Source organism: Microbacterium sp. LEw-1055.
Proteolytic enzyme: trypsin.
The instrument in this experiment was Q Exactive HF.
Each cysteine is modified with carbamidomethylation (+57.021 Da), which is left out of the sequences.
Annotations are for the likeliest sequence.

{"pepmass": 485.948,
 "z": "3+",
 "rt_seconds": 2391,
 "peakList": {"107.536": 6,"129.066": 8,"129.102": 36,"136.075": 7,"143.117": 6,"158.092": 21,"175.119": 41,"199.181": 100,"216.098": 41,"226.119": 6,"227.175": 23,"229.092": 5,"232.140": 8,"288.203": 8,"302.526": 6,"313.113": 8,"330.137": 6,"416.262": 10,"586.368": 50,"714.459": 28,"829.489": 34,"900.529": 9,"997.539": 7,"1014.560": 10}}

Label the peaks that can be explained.
- y_1-17, 158.092
- y_1, 175.119
- a_2, 199.181
- int TN, 216.098
- b_2, 227.175
- int NN, 229.092
- y_2, 288.203
- y_3, 416.262
- y_5, 586.368
- y_6, 714.459
- y_7, 829.489
- y_8, 900.529
- y_9-17, 997.539
- y_9, 1014.560

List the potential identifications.
LLTNNADKVAQLR, 0.99

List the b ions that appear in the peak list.
b2.

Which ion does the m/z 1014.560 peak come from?
At m/z 1014.560 the ion is y_9, which denotes the last 9 residues (NADKVAQLR), charge 1+.